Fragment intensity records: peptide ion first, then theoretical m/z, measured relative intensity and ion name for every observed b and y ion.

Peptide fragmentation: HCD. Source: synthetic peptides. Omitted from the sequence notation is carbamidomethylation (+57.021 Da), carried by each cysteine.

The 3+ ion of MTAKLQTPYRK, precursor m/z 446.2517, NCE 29
147.113 2 y1
233.095 9 b2
282.169 11 y4(2+)
332.692 2 y5(2+)
387.713 2 b7(2+)
436.239 2 b8(2+)
453.264 9 y7(2+)
466.277 5 y3
517.311 28 y8(2+)
545.312 3 b5
552.830 53 y9(2+)
563.330 56 y4
603.354 100 y10(2+)
664.378 26 y5
673.370 3 b6
774.418 5 b7
792.436 30 y6
905.520 31 y7
1033.615 3 y8

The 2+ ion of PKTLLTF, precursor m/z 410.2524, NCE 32
166.086 100 y1
226.155 15 b2
267.134 35 y2
327.203 12 b3
327.713 2 b6(2+)
440.287 10 b4
553.371 8 b5
654.419 6 b6
722.445 2 y6

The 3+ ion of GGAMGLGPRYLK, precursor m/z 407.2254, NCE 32
115.050 30 b2
147.113 39 y1
186.087 33 b3
260.197 6 y2
317.128 1 b4
338.711 8 y5(2+)
367.221 32 y6(2+)
423.260 4 y3
423.763 21 y7(2+)
452.274 97 y8(2+)
517.794 55 y9(2+)
553.313 7 y10(2+)
579.361 2 y4
581.824 2 y11(2+)
676.414 29 y5
733.436 100 y6
846.520 12 y7
903.541 58 y8
1034.582 1 y9